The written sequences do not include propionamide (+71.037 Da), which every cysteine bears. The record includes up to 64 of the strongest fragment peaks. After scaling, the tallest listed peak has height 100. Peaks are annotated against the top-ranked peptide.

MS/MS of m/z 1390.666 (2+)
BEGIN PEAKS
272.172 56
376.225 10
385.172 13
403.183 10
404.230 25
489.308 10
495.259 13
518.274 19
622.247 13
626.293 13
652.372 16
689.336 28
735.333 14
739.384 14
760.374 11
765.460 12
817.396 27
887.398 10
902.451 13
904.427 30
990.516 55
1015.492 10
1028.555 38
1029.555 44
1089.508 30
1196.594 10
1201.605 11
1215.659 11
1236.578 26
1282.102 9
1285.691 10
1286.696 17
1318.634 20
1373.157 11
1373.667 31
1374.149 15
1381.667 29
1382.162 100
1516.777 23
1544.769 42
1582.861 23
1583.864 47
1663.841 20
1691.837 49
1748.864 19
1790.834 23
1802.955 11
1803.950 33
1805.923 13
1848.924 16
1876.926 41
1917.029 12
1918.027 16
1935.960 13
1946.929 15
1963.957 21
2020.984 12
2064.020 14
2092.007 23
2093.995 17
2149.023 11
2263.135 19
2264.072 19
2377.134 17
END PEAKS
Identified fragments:
404.230 → y3 +WAK
518.274 → y4 +N
689.336 → y6 +GN
760.374 → y7 +A
817.396 → y8 +G
904.427 → y9 +S
1089.508 → y11 +GQ
1236.578 → y12 +F
1790.834 → y17
1946.929 → y18 +R
2093.995 → y19 +F
1196.594 → y22(2+) +GQI
1318.634 → y24(2+) +PF
990.516 → b9
1544.769 → b14
1691.837 → b15 +F
1748.864 → b16 +G
1876.926 → b17 +Q
1963.957 → b18 +S
2020.984 → b19 +G
2092.007 → b20 +A
2149.023 → b21 +G
2377.134 → b23 +NN
1282.102 → b24(2+) +W
887.398 → y9-NH3
1516.777 → a14
1663.841 → a15
1848.924 → a17
1935.960 → a18
2064.020 → a20
1381.667 → p-H2O(2+)
1382.162 → p-NH3(2+)
Peptide: SGPFGQIFRPD[Dehydrated]NFVFGQSGAGNNWAK, probability 85%
Mods: dehydration on D11
Formula: C128H178N36O35
Calculated mass: 2779.3255 Da

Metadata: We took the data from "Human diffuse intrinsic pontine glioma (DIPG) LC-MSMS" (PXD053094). The analysed material came from Homo sapiens. Recorded for this sample: material: anti-Flag immunoprecipitate from whole-cell lysate; extract: Flag affinity pull-down, SDS-PAGE gel bands. Enzymatic digestion was performed using trypsin. Fragmentation by HCD; spectra measured on Q Exactive HF.